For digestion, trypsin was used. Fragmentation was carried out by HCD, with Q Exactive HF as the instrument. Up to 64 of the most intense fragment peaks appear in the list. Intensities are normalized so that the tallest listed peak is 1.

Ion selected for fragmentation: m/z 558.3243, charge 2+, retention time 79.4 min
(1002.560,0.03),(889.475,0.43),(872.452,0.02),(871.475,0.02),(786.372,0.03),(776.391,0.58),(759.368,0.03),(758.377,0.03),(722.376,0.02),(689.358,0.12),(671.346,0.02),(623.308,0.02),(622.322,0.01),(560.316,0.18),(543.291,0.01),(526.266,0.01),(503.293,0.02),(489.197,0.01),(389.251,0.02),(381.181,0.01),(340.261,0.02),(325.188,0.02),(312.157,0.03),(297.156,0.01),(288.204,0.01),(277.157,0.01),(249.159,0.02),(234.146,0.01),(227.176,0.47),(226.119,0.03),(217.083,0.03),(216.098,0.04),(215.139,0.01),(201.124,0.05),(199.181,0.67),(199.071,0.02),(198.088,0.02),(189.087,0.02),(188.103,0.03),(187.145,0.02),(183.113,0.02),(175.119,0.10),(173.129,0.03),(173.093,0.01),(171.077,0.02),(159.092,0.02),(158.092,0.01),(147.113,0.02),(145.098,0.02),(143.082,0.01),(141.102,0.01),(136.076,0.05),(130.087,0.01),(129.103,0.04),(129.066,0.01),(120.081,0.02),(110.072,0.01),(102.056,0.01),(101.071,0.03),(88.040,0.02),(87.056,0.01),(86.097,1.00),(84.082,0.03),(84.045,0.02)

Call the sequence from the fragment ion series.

The precursor has m/z 558.3243 and charge 2+, which gives a neutral mass of 1114.634 Da.

y series, reading in from the C-terminus, initial value water plus a proton (19.018):
y1 175.119: +156.101 = R
y2 288.204: +113.085 = L/I
y3 389.251: +101.047 = T
y4 503.293: +114.042 = N
y5 560.316: +57.023 = G
y6 689.358: +129.042 = E
y7 776.391: +87.033 = S
y8 889.475: +113.084 = L/I
y9 1002.560: +113.085 = L/I
Taking the last y ion from MH+ leaves 113.08 = L/I

Stepping through the b ions from the N-terminus, beginning from a proton (1.007):
b2 227.176: +226.169 = maybe L/I + L/I
b3 340.261: +113.085 = L/I

With a calculated mass of 1114.635 Da, LLISEGNTLR is the matched peptide. The masses do not tell L from I, so that choice is not read from the ladders.

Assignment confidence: almost certain
Matched peaks: {"175.12": "y1 +R", "288.20": "y2 +L", "389.25": "y3 +T", "503.29": "y4 +N", "560.32": "y5 +G", "689.36": "y6 +E", "776.39": "y7 +S", "889.48": "y8 +I", "1002.56": "y9 +L", "227.18": "b2 +LL", "340.26": "b3 +I", "158.09": "y1-NH3", "543.29": "y5-NH3", "671.35": "y6-H2O", "758.38": "y7-H2O", "759.37": "y7-NH3", "872.45": "y8-NH3", "199.18": "a2", "173.13": "IS-CO internal", "183.11": "IS-H2O internal", "187.15": "TL-CO internal", "188.10": "NT-CO internal", "189.09": "SE-CO internal", "198.09": "NT-H2O internal", "199.07": "SE-H2O internal", "201.12": "IS internal", "215.14": "TL internal", "216.10": "NT internal", "217.08": "SE internal", "84.05": "immonium E-H2O", "86.10": "immonium L/I", "87.06": "immonium N", "102.06": "immonium E"}